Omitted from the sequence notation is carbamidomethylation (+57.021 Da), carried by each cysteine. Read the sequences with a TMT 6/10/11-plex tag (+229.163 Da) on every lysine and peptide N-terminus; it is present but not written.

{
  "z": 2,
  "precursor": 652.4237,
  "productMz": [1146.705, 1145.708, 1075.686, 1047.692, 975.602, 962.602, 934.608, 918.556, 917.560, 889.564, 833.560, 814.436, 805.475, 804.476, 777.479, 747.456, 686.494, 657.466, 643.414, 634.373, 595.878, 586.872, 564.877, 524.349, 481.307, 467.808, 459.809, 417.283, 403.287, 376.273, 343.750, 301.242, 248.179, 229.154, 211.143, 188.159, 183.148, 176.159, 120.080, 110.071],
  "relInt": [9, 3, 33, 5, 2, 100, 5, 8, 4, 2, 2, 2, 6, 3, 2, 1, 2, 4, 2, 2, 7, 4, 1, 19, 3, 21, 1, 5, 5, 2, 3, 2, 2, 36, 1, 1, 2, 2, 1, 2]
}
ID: VKFELPI
Match confidence: 98%
Mods: only the fixed ones; Molecular formula: C58[13C]8H108N10[15N]2O14; Backbone bonds with an ion: 6 of 6; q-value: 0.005; Source protein: Succinate--CoA ligase [ADP-forming] subunit beta, mitochondrial (NEMVEDRAFT_v1g208385, A7S8F2); Species: Nematostella vectensis; Observed mass: 1302.833 Da; Order not shown by the fragments: none
Fragment ions:
120.080  F immonium
211.143  y2-H2O
229.154  y2
301.242  a1
586.872  b6++
634.373  KFE internal
643.414  parent-H2O++
686.494  b2
747.456  KFEL internal
833.560  b3
934.608  a4
962.602  b4
975.602  y6
1047.692  a5
1075.686  b5

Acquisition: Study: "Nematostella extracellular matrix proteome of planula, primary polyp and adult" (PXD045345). Sample organism: Nematostella vectensis. Protease for the digest: trypsin. Source instrument: Q Exactive.